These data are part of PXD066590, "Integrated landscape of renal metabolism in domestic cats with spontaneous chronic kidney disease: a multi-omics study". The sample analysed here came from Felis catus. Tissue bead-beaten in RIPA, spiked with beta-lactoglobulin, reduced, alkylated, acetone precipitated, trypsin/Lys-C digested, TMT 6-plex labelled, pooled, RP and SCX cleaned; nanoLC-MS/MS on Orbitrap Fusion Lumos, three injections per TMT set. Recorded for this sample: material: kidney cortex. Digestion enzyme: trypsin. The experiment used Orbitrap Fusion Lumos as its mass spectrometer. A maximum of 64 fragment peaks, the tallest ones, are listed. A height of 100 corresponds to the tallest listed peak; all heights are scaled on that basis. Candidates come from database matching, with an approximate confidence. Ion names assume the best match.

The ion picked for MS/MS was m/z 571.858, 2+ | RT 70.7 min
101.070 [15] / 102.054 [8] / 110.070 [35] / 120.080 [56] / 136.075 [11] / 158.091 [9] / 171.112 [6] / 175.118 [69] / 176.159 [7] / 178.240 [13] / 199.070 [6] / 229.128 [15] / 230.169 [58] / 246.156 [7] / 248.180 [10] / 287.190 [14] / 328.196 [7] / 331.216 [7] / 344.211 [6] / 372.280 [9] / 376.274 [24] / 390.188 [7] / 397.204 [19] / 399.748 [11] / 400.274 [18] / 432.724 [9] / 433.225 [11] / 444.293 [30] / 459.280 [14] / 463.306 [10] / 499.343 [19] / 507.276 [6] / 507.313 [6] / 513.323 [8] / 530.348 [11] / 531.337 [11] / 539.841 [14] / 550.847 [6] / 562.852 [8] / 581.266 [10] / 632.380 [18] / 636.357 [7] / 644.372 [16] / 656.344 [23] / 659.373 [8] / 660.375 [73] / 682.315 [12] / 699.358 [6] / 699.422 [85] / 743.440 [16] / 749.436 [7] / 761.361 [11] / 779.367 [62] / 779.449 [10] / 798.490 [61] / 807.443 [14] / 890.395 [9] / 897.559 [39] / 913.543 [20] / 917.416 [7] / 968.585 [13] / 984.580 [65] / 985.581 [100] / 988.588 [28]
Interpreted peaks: 175.118: y1 +R | 246.156: y2 +A | 444.293: y4 +VV | 644.372: y6 +AE | 743.440: y7 +V | 287.190: b1 +(tmt)-G | 400.274: b2 +L | 499.343: b3 +V | 699.422: b5 +AE | 798.490: b6 +V | 897.559: b7 +V | 158.091: y1-NH3 | 229.128: y2-NH3 | 328.196: y3-NH3 | 372.280: a2 | 562.852: precursor-H2O 2+ | 102.054: immonium E | 230.169: intact tag
Candidate peptides:
1. (tmt)-GLVAEVVAR, probability 99%
PTMs: a TMT 6/10/11-plex tag on the N-terminus; Explained intensity: 37%; Species: Felis catus; Observed mass: 1141.701 Da; Order not fixed by the main ion series: A4-E5